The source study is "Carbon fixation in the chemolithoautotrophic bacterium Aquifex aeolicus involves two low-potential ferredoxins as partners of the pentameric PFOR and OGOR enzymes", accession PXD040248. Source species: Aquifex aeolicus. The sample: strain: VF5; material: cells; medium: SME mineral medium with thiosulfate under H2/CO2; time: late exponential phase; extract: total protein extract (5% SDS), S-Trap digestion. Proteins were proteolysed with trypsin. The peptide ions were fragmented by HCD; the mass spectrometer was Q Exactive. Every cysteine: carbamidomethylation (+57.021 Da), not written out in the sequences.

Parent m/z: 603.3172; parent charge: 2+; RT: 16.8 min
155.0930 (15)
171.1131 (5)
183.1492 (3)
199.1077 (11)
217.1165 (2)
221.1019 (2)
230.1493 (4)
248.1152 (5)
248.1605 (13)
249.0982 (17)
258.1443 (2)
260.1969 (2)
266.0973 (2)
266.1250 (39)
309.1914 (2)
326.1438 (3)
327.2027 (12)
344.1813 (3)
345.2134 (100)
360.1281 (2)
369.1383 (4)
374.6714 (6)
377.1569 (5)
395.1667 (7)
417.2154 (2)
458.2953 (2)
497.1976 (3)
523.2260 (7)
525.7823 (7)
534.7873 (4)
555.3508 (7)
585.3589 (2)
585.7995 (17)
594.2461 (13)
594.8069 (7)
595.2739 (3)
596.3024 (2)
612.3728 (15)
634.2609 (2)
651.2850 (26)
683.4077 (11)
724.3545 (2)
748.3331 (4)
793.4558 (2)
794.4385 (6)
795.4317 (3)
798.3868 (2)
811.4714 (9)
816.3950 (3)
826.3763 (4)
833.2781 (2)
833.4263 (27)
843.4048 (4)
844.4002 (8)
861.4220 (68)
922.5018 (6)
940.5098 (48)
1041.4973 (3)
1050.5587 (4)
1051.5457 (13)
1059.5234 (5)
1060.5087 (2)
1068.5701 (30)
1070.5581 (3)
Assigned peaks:
mz,ion
171.1131,int. PT-CO
199.1077,int. PT
230.1493,y2-H2O
248.1152,b2-H2O
248.1605,y2
249.0982,b2-NH3
266.1250,b2
326.1438,b6(2+)
327.2027,y3-H2O
345.2134,y3
374.6714,b7(2+)
377.1569,b3-H2O
395.1667,b3
458.2953,y4
523.2260,b4
525.7823,y10-H2O(2+)
534.7873,y10(2+)
555.3508,y5
594.8069,prec-NH3(2+)
612.3728,y6
634.2609,b6-NH3
651.2850,b6
683.4077,y7
748.3331,b7
793.4558,y8-H2O
794.4385,y8-NH3
811.4714,y8
833.4263,a8
843.4048,b8-H2O
844.4002,b8-NH3
861.4220,b8
922.5018,y9-H2O
940.5098,y9
1050.5587,y10-H2O
1051.5457,y10-NH3
1059.5234,b10
1068.5701,y10
Best candidate: HQEQAGPLPTK
Chance of being right: 99%
Molecular formula: C52H84N16O17 | Mass error: -0.2 ppm | Intensity explained: 84% | Backbone bonds with an ion: 10 of 10 | From protein: DUF505 domain-containing protein (aq_752, O66955) | Protein's organism: Aquifex aeolicus | Measured neutral mass: 1204.620 Da | Order not fixed by the main ion series: none